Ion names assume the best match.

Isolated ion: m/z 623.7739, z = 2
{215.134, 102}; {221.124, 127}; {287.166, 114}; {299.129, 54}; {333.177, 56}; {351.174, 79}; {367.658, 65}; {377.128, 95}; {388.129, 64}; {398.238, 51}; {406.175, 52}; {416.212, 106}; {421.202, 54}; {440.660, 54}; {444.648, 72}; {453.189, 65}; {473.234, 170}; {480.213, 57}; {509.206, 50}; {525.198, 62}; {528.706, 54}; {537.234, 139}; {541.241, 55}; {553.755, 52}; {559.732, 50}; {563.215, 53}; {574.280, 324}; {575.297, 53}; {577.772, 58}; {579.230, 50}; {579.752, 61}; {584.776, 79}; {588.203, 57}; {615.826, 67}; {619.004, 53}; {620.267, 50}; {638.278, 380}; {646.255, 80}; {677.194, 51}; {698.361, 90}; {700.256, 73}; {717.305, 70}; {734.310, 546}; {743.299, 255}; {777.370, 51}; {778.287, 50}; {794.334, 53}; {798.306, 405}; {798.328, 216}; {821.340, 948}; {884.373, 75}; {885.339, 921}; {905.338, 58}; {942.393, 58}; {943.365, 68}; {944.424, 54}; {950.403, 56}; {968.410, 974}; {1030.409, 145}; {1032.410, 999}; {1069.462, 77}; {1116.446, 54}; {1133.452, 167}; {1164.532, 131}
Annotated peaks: y3 351.174 | y4 480.213 | y5 537.234 | y6 638.278 | y7 798.306 | y8 885.339 | y9 1032.410 | y10 1133.452 | y4-64 416.212 | y5-64 473.234 | y6-64 574.280 | y6-18 620.267 | y7-64 734.310 | y8-64 821.340 | y9-64 968.410 | y10-64 1069.462 | y10-17 1116.446
Best hit: LTFSC[Carbamidomethyl]TGEGM[Oxidation]K, probability 99%
Modified residues: carbamidomethylation on C5 and oxidation on M10
Elemental formula: C51H83N13O19S2
Error: -3.0 ppm
Explained intensity: 65%
Bonds covered: 8 of 10
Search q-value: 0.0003
Neutral mass: 1245.533 Da

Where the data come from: Protease used: trypsin. Measurements were performed with timsTOF Pro as the instrument.